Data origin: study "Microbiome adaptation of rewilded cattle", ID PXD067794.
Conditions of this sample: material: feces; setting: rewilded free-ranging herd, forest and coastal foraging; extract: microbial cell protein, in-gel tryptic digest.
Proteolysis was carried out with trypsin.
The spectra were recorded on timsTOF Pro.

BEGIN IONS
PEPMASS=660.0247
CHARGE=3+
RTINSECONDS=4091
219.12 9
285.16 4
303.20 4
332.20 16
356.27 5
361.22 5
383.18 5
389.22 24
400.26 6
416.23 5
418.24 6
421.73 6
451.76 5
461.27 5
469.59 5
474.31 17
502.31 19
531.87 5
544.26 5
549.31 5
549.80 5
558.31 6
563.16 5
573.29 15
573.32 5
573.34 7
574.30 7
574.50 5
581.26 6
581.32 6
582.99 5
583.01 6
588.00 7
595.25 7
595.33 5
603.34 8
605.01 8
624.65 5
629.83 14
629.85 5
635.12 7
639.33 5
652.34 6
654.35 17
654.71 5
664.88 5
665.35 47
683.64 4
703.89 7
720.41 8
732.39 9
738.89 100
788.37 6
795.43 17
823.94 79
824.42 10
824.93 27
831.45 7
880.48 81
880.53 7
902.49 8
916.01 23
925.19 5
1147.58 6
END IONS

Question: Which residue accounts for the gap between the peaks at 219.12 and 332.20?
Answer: The match is leucine or isoleucine (L/I): gap 113.08, residue mass 113.08.

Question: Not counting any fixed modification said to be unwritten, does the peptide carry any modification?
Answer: No reportable modification.

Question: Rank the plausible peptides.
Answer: FALGIFAINEAVEKGDVGK
How sure: confident
Could also be: none found

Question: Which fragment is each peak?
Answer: 303.20 y3, 418.24 y4, 603.34 y6, 732.39 y7, 831.45 y8, 416.23 y8^2, 902.49 y9, 451.76 y9^2, 573.29 y11^2, 629.83 y12^2, 665.35 y13^2, 738.89 y14^2, 795.43 y15^2, 823.94 y16^2, 880.48 y17^2, 916.01 y18^2, 219.12 b2, 332.20 b3, 389.22 b4, 502.31 b5, 720.41 b7, 361.22 a4, 474.31 a5, 654.35 precursor-NH3^3